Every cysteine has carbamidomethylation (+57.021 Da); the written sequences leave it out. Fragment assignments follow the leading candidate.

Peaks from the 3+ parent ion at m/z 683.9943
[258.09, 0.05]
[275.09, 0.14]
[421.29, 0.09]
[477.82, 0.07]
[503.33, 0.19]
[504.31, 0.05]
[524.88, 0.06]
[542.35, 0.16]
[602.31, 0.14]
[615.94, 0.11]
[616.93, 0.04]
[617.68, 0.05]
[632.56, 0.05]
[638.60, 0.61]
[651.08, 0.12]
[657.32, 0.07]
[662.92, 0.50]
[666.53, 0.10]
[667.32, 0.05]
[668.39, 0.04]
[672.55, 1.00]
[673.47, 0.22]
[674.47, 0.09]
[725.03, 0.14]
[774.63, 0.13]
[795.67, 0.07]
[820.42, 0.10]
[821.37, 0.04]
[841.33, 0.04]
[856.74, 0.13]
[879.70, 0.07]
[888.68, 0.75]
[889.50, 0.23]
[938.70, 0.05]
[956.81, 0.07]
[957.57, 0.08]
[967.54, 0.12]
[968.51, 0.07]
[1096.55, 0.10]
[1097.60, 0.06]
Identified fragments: 888.68 = y17^2; 638.60 = y18^3; 503.33 = y5; 542.35 = b10^2; 275.09 = b2; 602.31 = y6; 725.03 = b13^2; 774.63 = b14^2; 967.54 = y9; 615.94 = b11^2; 1096.55 = y10; 820.42 = y8; 421.29 = b8^2; 795.67 = y15^2; 477.82 = b9^2; 968.51 = y9+i; 1097.60 = y10+i; 938.70 = b18^2; 504.31 = y5+i; 821.37 = y8+i; 841.33 = b8
Leading candidate: HHGEGGEHLEFM(+15.99)AVGTAVR [confident, 99%]
Modifications: oxidation on M12 | Molecular formula: C87H132N28O28S | Calculated mass: 2048.9487 Da | Error: +6.0 ppm | Intensity explained: 52% | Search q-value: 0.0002 | Protein: Encapsulin nanocompartment protein Rv1762c (Rv1762c, O06797) | Protein positions: 104-122 | Species: Mycobacterium tuberculosis | Residues whose order the peaks leave open: G3-E4, G5-H8, M12-A13, G15-V18

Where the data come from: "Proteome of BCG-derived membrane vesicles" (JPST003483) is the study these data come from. The sample was prepared from Mycobacterium tuberculosis variant bovis BCG. Experimental condition: strain: BCG; material: membrane vesicles; extract: SDS-PAGE in-gel tryptic digest. Proteolytic enzyme: trypsin. The instrument used was LTQ Orbitrap Velos Pro. MS2 resolution: low (0.5 m/z tolerance).